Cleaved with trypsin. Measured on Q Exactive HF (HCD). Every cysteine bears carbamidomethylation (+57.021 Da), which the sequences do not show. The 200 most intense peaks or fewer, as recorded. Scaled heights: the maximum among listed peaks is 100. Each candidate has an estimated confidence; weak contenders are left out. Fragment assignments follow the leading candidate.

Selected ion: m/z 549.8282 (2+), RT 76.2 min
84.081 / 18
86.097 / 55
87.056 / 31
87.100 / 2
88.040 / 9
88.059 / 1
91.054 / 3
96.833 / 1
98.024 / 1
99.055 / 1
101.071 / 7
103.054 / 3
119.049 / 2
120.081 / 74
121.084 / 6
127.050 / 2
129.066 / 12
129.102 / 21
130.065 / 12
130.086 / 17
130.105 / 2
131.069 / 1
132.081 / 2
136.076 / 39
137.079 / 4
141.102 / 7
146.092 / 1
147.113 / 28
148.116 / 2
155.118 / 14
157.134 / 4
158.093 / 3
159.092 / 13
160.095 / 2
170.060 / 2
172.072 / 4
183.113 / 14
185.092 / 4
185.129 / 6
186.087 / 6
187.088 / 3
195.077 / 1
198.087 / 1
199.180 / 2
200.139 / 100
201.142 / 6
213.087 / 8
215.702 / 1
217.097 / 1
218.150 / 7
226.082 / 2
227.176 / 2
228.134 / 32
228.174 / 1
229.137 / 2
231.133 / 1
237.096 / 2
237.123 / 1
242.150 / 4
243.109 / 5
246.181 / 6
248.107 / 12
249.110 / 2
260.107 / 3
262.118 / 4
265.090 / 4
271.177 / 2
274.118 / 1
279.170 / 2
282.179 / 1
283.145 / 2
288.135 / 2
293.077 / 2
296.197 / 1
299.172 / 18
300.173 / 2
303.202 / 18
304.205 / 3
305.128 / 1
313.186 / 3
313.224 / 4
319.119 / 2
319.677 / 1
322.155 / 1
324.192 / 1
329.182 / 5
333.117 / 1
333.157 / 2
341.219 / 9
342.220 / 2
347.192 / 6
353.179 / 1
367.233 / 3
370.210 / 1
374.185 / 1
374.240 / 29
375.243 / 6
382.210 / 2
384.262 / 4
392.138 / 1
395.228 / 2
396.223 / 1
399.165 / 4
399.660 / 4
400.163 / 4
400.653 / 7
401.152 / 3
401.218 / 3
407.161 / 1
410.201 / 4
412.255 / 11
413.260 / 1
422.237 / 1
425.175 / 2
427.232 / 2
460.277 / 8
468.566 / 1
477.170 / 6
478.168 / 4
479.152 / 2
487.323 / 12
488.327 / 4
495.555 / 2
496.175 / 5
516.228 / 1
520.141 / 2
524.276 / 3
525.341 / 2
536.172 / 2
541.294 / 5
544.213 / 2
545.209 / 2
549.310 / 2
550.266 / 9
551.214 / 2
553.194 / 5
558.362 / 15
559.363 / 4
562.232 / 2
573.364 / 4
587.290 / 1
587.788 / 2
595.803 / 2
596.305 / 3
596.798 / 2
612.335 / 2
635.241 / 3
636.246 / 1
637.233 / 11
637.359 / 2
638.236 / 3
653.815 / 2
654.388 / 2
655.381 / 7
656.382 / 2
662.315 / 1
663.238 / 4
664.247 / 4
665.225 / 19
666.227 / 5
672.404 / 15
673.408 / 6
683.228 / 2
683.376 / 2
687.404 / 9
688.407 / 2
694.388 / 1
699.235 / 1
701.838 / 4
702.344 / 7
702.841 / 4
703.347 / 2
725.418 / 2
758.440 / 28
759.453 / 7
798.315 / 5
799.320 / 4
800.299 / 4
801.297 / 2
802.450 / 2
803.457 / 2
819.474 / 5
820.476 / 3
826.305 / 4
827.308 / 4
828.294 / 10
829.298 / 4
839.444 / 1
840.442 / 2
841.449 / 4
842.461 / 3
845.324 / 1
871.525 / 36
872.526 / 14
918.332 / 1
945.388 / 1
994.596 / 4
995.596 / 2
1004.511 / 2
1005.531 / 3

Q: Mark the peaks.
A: 147.113 y1 | 218.150 y2 | 347.192 y3 | 460.277 y4 | 573.364 y5 | 687.404 y6 | 758.440 y7 | 871.525 y8 | 228.134 b2 | 341.219 b3 | 412.255 b4 | 129.102 y1-H2O | 130.086 y1-NH3 | 329.182 y3-H2O | 324.192 b3-NH3 | 395.228 b4-NH3 | 87.056 a1 | 200.139 a2 | 313.224 a3 | 384.262 a4 | 299.172 int IAN | 84.081 immonium K-NH3 | 86.097 immonium L/I | 87.100 immonium L/I isotope | 88.059 a1 isotope | 130.105 y1-H2O isotope | 148.116 y1 isotope | 201.142 a2 isotope | 229.137 b2 isotope | 300.173 int IAN isotope | 342.220 b3 isotope | 413.260 b4 isotope | 688.407 y6 isotope | 872.526 y8 isotope

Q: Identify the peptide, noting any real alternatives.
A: NIIANLLEAK, probability 99%